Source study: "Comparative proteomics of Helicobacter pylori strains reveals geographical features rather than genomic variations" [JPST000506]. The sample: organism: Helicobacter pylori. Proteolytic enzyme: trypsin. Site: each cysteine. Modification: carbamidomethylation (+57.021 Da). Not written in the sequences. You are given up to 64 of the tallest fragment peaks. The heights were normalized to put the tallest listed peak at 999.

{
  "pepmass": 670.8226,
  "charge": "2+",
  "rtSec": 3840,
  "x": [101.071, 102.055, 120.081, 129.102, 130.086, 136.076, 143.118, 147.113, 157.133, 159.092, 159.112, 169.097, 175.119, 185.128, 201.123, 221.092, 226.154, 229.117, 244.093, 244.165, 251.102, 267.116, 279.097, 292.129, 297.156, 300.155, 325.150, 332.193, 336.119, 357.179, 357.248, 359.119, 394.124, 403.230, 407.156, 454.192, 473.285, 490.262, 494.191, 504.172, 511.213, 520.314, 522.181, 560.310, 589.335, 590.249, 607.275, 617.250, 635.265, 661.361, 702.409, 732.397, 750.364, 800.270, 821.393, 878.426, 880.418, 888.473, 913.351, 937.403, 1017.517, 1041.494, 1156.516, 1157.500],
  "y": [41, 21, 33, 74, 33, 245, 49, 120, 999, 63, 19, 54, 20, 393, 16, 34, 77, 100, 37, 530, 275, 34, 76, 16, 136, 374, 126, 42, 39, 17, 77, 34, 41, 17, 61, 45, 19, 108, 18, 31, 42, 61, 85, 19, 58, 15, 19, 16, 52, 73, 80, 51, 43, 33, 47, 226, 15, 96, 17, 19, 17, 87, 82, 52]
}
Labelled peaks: 147.113: y1, 244.165: y2, 357.248: y3, 520.314: y4, 750.364: y6, 878.426: y8, 1041.494: y9, 1156.516: y10, 185.128: b2, 300.155: b3, 129.102: y1-H2O, 130.086: y1-NH3, 226.154: y2-H2O, 157.133: a2, 201.123: int(LD-CO), 221.092: int(YG), 229.117: int(LD), 244.093: int(GAD), 251.102: int(DY-CO), 279.097: int(DY), 292.129: int(YGA), 336.119: int(DYG), 359.119: int(GADD), 394.124: int(DDY), 407.156: int(DYGA), 136.076: imm Y
Call: ALDYGADDYLPK
Reliability: very strong
Molecular formula: C61H89N13O21 | Theoretical neutral mass: 1339.6296 Da | Intensity explained: 71% | Backbone bonds with an ion: 8 of 11 | Protein: Transcriptional regulatory protein ArsR (arsR, O24973) | Position in protein: 90-101 | Precursor neutral mass: 1339.631 Da | Residues whose order the peaks leave open: A1-L2, G5-A6